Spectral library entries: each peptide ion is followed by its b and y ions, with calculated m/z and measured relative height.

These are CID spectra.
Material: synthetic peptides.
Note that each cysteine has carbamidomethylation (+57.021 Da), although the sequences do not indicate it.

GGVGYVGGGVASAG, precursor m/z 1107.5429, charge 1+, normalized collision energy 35
434.203 21 = b5
518.257 32 = y7
533.272 43 = b6
575.278 255 = y8
590.293 74 = b7
647.315 53 = b8
674.347 170 = y9
704.336 96 = b9
803.405 436 = b10
837.410 64 = y10
874.442 575 = b11
894.432 160 = y11
961.474 500 = b12
993.500 64 = y12
1032.511 1000 = b13

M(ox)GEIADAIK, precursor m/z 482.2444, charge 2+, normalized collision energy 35
147.113 111 = y1
205.064 259 = b2
260.197 93 = y2
331.234 278 = y3
334.107 537 = b3
380.216 56 = y7++
408.727 19 = y8++
446.261 241 = y4
447.191 296 = b4
517.298 685 = y5
518.228 241 = b5
630.382 1000 = y6
633.255 148 = b6
704.292 148 = b7
759.425 204 = y7
816.446 296 = y8
817.376 444 = b8

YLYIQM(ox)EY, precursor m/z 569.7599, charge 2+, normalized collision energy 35
182.081 566 = y1
311.124 94 = y2
440.218 208 = b3
458.159 57 = y3
553.302 1000 = b4
586.218 19 = y4
681.361 321 = b5
699.302 76 = y5
828.396 377 = b6
862.365 19 = y6
957.439 812 = b7
975.449 19 = y7

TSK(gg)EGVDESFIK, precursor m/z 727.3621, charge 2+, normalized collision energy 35
260.197 30 = y2
369.687 20 = y6++
407.265 50 = y3
431.225 180 = b3
480.717 10 = b8++
494.297 150 = y4
524.233 30 = b9++
560.267 170 = b4
597.767 20 = b10++
617.289 40 = b5
623.340 180 = y5
633.322 1000 = y10++
654.309 30 = b11++
676.838 120 = y11++
716.357 120 = b6
738.367 300 = y6
831.384 90 = b7
837.435 80 = y7
894.457 660 = y8
960.427 70 = b8
1023.499 510 = y9
1047.459 40 = b9
1194.527 50 = b10
1265.637 30 = y10
1307.611 110 = b11

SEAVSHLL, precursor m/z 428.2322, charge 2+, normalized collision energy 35
132.102 20 = y1
217.082 520 = b2
245.186 20 = y2
288.119 200 = b3
320.195 20 = y6++
362.685 30 = b7++
382.245 40 = y3
384.716 20 = y7++
387.187 180 = b4
469.277 380 = y4
568.345 250 = y5
611.278 30 = b6
639.382 1000 = y6
724.362 70 = b7

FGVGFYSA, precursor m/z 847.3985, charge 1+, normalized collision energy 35
304.166 10 = b3
340.150 60 = y3
361.187 60 = b4
487.219 90 = y4
508.255 380 = b5
544.240 140 = y5
643.309 1000 = y6
671.319 980 = b6
700.330 110 = y7
758.351 250 = b7

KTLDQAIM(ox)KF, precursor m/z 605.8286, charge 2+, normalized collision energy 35
230.150 38 = b2
294.181 205 = y2
343.234 38 = b3
377.202 90 = y6++
385.724 26 = b7++
441.217 385 = y3
458.261 1000 = b4
459.242 192 = b8++
491.257 385 = y8++
523.289 269 = b9++
541.781 64 = y9++
554.301 103 = y4
586.320 90 = b5
625.338 128 = y5
657.357 192 = b6
753.396 769 = y6
770.441 718 = b7
868.423 205 = y7
917.476 885 = b8
981.507 256 = y8
1045.571 77 = b9
1082.555 461 = y9

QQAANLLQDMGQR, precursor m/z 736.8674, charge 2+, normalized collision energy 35
257.124 59 = b2
360.199 412 = y3
491.239 765 = y4
573.290 118 = y10++
606.266 765 = y5
608.809 177 = y11++
626.326 59 = b6
672.838 59 = y12++
847.409 1000 = y7
867.468 59 = b8
960.493 412 = y8
982.495 118 = b9
1074.536 412 = y9
1113.536 59 = b10
1145.573 177 = y10
1216.610 294 = y11

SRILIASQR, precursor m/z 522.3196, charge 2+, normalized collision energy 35
175.119 210 = y1
244.140 240 = b2
303.178 60 = y2
327.719 20 = b6++
357.224 90 = b3
371.235 30 = b7++
390.210 130 = y3
400.753 20 = y7++
435.264 20 = b8++
461.247 510 = y4
470.309 240 = b4
478.804 100 = y8++
574.331 490 = y5
583.393 390 = b5
654.430 460 = b6
687.415 640 = y6
741.462 210 = b7
800.499 1000 = y7
869.520 420 = b8

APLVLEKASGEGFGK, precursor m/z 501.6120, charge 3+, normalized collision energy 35
169.097 47 = b2
282.181 71 = b3
341.164 24 = y7++
376.682 24 = y8++
381.250 106 = b4
408.224 47 = y4
411.758 47 = b8++
440.730 59 = y9++
455.274 35 = b9++
483.785 35 = b10++
494.334 59 = b5
537.267 12 = y5
561.793 447 = y11++
594.288 71 = y6
611.327 412 = y12++
623.376 24 = b6
667.869 1000 = y13++
681.320 94 = y7
716.396 153 = y14++
751.471 24 = b7
752.357 71 = y8
822.508 12 = b8

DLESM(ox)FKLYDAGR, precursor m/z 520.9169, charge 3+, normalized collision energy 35
229.118 100 = b2
291.138 30 = y5++
303.178 30 = y3
347.680 20 = y6++
358.161 30 = b3
411.727 20 = y7++
418.204 110 = y4
434.199 40 = b7++
445.193 20 = b4
485.261 60 = y8++
490.742 60 = b8++
558.779 50 = y9++
572.273 30 = b9++
581.268 80 = y5
602.295 170 = y10++
629.787 30 = b10++
665.305 10 = b11++
666.816 1000 = y11++
694.352 40 = y6
739.297 10 = b6
867.392 30 = b7
980.476 20 = b8